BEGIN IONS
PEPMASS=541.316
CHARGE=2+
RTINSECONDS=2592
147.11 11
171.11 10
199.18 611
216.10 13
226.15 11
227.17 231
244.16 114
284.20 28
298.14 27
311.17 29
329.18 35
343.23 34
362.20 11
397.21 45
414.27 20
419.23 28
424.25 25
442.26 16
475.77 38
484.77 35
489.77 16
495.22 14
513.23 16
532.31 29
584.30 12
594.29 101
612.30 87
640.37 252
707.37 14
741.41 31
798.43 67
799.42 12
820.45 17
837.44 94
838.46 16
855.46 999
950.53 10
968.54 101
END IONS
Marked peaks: {"147.11": "y1", "244.16": "y2", "343.23": "y3", "640.37": "y6", "741.41": "y7", "798.43": "y8", "855.46": "y9", "968.54": "y10", "484.77": "y10 2+", "227.17": "b2", "284.20": "b3", "442.26": "b5", "838.46": "b9", "226.15": "y2-H2O", "362.20": "y7-H2O 2+", "837.44": "y9-H2O", "419.23": "y9-H2O 2+", "950.53": "y10-H2O", "475.77": "y10-H2O 2+", "424.25": "b5-H2O", "820.45": "b9-H2O", "199.18": "a2", "414.27": "a5", "532.31": "precursor-H2O 2+", "171.11": "int. LG", "216.10": "int. GGT", "298.14": "int. PAE", "329.18": "int. LGGT", "397.21": "int. PAEV"}
Top hit: LLGGTPAEVPK [99%]
PTMs: none; Molecular formula: C49H84N12O15; Monoisotopic mass: 1080.6179 Da; Bonds covered: 8 of 10; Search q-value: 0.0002; From protein: RHTO0S11e00980g1_1 (RHTO0S_11e00980g, A0A061B6G0); Position in protein: 570-580

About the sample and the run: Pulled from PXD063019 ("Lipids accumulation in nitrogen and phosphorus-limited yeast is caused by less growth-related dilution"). The study's record names Yarrowia lipolytica and Rhodotorula toruloides. Sample conditions: strain: IFO0880; material: cells; method: label-free data-dependent acquisition, Orbitrap Fusion Lumos. Digestion of the proteins employed trypsin. Acquired with HCD fragmentation.